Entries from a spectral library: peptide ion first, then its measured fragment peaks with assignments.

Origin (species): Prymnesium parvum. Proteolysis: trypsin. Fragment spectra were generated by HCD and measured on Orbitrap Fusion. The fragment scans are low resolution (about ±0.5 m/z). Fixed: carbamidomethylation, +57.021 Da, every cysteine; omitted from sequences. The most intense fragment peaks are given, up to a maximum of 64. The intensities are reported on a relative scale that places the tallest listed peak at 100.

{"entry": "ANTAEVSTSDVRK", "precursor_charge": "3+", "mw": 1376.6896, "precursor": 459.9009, "ms2": [[792.51, 100, "y(7)+"], [402.26, 81, "y(3)+"], [201.20, 53], [604.41, 47, "y(5)+"], [173.15, 46], [705.46, 40, "y(6)+"], [891.50, 37, "y(8)+"], [186.16, 35, "b(2)+"], [141.16, 33], [169.12, 33, "b(2)-NH3+"], [269.18, 32, "b(3)-H2O+"], [145.15, 30], [274.22, 28], [302.17, 26], [396.80, 19, "y(7)++"], [517.31, 19, "y(4)+"], [183.14, 18], [1020.53, 18, "y(9)+"], [664.35, 13], [270.17, 13], [353.19, 13, "y(6)++"], [501.78, 12, "y(9)-H2O++"], [446.21, 12, "y(8)++"], [155.11, 11], [284.15, 11], [216.11, 10], [302.71, 10, "y(5)++"], [756.47, 10, "b(8)-H2O+"], [287.16, 10, "b(3)+"], [187.16, 9], [241.15, 9], [272.22, 9], [303.30, 9], [158.20, 9, "a(2)+"], [510.79, 9, "y(9)++"], [198.18, 8], [171.15, 8], [504.23, 8], [774.40, 8, "b(8)+"], [476.30, 8], [143.19, 8], [242.15, 8], [175.20, 7], [252.15, 7], [470.16, 7, "b(5)-NH3+"], [226.07, 7], [370.21, 7], [129.17, 7, "y(1)-H2O+"], [399.21, 7], [452.18, 7], [398.24, 7], [1091.61, 7, "y(10)+"], [161.14, 7], [188.14, 6], [152.08, 6, "y(2)++"], [200.16, 6], [719.37, 6], [469.17, 6, "b(5)-H2O+"], [229.16, 6], [286.27, 6, "y(2)-NH3+"], [577.33, 6], [313.13, 6], [312.15, 6], [295.17, 6]]}
Conf.: 99%